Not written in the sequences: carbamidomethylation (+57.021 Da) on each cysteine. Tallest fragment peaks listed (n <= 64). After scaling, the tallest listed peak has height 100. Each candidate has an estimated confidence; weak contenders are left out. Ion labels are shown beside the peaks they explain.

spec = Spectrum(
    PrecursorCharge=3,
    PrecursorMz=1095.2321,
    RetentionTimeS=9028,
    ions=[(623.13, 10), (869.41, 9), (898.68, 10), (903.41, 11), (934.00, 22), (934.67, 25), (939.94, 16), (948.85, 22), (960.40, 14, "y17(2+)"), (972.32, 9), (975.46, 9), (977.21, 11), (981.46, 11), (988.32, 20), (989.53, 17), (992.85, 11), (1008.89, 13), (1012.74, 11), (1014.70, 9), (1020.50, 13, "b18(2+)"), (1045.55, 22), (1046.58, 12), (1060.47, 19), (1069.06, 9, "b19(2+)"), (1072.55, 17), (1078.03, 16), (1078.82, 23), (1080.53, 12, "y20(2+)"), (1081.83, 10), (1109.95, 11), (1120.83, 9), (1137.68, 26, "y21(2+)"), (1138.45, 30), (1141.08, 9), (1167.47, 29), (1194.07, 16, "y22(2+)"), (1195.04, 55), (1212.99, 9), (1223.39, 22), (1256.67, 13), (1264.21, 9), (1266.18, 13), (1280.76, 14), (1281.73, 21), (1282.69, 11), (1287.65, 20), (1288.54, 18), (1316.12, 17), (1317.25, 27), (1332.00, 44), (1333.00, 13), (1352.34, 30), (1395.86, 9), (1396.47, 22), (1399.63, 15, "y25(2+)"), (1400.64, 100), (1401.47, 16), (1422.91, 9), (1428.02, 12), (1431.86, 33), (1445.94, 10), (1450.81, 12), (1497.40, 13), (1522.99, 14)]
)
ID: LEDQPQWINALGDFIQ[Deamidated]AVPERVDALVMSK, probability 20% / LEDQPQWLNALGDFIQ[Deamidated]AVPERVDALVMSK, probability 20% / LEDQPQWIN[Deamidated]ALGDFIQAVPERVDALVMSK, probability 10% / none of these, probability 50%
Neutral mass: 3282.674 Da

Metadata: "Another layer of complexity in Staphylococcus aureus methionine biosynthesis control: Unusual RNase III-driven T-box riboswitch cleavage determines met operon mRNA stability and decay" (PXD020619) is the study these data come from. The analysed material came from Staphylococcus aureus subsp. aureus str. Newman. Digestion was done with trypsin. Fragmentation was done with CID. Low-resolution MS/MS; allow 0.5 m/z on fragment masses.